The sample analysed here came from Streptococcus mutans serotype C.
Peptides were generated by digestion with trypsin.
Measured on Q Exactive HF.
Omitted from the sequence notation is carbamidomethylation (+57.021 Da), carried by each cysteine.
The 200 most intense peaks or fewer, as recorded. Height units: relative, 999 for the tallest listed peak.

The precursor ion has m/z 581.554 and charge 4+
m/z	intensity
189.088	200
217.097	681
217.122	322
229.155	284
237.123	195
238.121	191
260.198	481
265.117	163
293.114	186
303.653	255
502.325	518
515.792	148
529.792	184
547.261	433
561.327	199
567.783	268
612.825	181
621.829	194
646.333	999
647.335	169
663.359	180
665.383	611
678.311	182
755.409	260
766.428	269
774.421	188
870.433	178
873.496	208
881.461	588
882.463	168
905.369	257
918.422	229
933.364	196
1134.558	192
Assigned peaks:
260.20 → y2 +LK
502.33 → y4 +EI
665.38 → y5 +Y
766.43 → y6 +T
881.46 → y7 +D
547.26 → b4
646.33 → b5 +V
774.42 → b6 +K
873.50 → b7 +V
529.79 → b9++ +NA
621.83 → b11++ +PS
612.83 → b11-H2O++
237.12 → internal TY-CO
265.12 → internal TY
293.11 → internal YE
647.34 → b5 iso1
882.46 → y7 iso1
Suggested sequence: RFNEVKVNAPSAEDTYEILK - 99%
Chemical formula: C103H163N27O34 | Calculated mass: 2322.1856 Da | Share of listed intensity explained: 58% | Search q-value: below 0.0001 | Source protein: ATP-dependent Clp protease ATP-binding subunit (IGS65_003420, A0AAX1K4C1) | Protein's organism: Streptococcus mutans | Order taken from the database: R1-E4, N8-A9, P10-S11, A12-E13, E17-I18, L19-K20